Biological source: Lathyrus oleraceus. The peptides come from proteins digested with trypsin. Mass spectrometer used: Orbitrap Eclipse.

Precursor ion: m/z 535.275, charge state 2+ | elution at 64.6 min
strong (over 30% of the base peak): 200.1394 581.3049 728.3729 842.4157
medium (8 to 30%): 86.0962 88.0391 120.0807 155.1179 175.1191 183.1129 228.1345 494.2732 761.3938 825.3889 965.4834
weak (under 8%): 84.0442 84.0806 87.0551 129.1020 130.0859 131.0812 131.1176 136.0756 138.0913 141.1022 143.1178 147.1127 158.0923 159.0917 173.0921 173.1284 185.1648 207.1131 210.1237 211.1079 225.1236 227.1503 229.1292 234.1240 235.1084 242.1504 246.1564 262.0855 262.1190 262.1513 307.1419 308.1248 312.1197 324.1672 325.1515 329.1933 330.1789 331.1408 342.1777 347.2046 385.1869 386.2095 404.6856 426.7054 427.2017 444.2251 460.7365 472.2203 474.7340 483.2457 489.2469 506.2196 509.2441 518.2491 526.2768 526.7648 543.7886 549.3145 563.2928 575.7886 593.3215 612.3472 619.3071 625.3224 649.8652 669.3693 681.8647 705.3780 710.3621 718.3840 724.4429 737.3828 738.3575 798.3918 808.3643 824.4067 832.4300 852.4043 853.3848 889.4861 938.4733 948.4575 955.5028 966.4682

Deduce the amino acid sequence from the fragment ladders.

From precursor m/z 535.275 and charge 2+, the neutral mass comes to 1068.535 Da.

Stepping through the y ions from the C-terminus, beginning from water plus a proton (19.018):
y1 175.1191: +156.1013 = R
y2 246.1564: +71.0373 = A
y3 347.2046: +101.0482 = T
y4 494.2732: +147.0686 = F
y5 581.3049: +87.0317 = S
y6 728.3729: +147.0680 = F
y7 842.4157: +114.0428 = N
y8 955.5028: +113.0871 = L/I
Final y -> MH+: 114.04 = N

In the b series, reading runs from the N-terminus and begins at a proton (1.007):
b2 228.1345: +227.1272 = a gap that fits A + R, or L/I + N, or Q + V (order open)
b3 342.1777: +114.0432 = N
b4 489.2469: +147.0692 = F

This spectrum was matched to NLNFSFTAR, which has a computed mass of 1068.535 Da. Caveat: nothing in these steps tells L from I.

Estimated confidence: confident, 99%
Explained peaks:
ion	m/z
y1 +R	175.1191
y2 +A	246.1564
y3 +T	347.2046
y4 +F	494.2732
y5 +S	581.3049
y6 +F	728.3729
y7 +N	842.4157
y8 +L	955.5028
b2 +NL	228.1345
b3 +N	342.1777
b4 +F	489.2469
y1-NH3	158.0923
y2-NH3	229.1292
y3-H2O	329.1933
y3-NH3	330.1789
y5-H2O	563.2928
y6-H2O	710.3621
y7-NH3	825.3889
y8-NH3	938.4733
b2-H2O	210.1237
b2-NH3	211.1079
b3-H2O	324.1672
b3-NH3	325.1515
b4-NH3	472.2203
a1	87.0551
a2	200.1394
precursor-NH3++	526.7648
int. TA	173.0921
int. FS-CO	207.1131
int. NF-CO	234.1240
int. FS	235.1084
int. NF	262.1190
L/I immonium	86.0962
F immonium	120.0807